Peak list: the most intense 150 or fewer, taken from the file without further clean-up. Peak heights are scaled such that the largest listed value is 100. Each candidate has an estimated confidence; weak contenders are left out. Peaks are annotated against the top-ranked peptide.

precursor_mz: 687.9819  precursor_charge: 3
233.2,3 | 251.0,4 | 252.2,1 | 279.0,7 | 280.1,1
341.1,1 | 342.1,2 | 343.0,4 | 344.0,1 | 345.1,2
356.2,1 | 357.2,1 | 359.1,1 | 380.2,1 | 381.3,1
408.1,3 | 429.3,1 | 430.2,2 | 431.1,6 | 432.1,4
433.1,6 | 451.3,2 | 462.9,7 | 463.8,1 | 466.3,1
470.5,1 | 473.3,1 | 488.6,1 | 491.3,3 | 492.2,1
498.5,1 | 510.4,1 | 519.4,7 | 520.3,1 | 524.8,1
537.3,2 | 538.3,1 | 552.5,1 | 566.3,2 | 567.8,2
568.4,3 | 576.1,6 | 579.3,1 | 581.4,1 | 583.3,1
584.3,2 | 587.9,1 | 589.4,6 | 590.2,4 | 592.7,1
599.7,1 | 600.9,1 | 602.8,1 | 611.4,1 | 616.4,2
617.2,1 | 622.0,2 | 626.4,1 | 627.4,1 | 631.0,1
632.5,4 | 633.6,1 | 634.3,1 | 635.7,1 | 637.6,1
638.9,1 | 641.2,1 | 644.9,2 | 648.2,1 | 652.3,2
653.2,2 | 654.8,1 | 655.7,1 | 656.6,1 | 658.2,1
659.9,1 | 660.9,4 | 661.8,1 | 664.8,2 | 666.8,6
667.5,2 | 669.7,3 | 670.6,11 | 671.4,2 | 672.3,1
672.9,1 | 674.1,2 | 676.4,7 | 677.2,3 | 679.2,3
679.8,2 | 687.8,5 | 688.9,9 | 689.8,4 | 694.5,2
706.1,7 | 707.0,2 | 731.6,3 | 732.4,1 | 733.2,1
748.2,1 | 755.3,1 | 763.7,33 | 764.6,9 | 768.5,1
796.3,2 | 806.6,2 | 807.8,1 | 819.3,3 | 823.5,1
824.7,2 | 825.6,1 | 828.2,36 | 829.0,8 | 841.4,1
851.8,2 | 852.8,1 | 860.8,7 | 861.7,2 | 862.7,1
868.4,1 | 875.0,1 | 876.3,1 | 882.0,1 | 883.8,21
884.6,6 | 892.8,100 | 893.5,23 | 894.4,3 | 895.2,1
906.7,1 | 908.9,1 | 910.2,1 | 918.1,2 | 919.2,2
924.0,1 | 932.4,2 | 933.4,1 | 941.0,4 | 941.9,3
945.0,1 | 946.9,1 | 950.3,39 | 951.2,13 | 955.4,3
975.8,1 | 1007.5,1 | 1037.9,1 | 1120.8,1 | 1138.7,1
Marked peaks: 251.0 = a(2) | 279.0 = b(2) | 408.1 = b(3) | 537.3 = b(4) | 538.3 = b(4) 13C | 566.3 = y(4) | 576.1 = y(9)(2+) | 632.5 = y(10)(2+) | 706.1 = y(11)(2+) | 763.7 = y(12)(2+) | 828.2 = y(13)(2+) | 883.8 = y(14)-18(2+) or y(14)-17(2+) | 892.8 = y(14)(2+) | 950.3 = y(15)(2+)
Ranked matches:
  YDEEDM(ox)IILTEKDFER (confident)
Modified residues: oxidation on M6 | Matched intensity: 45% | Cleavages seen: 8 of 15 | Organism: Butyrivibrio fibrisolvens | Observed mass: 2060.924 Da

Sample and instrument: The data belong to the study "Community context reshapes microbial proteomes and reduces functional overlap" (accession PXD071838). Enzymatic digestion was performed using trypsin. Fragmentation was carried out by CID. Expect fragment mass errors of up to 0.5 m/z.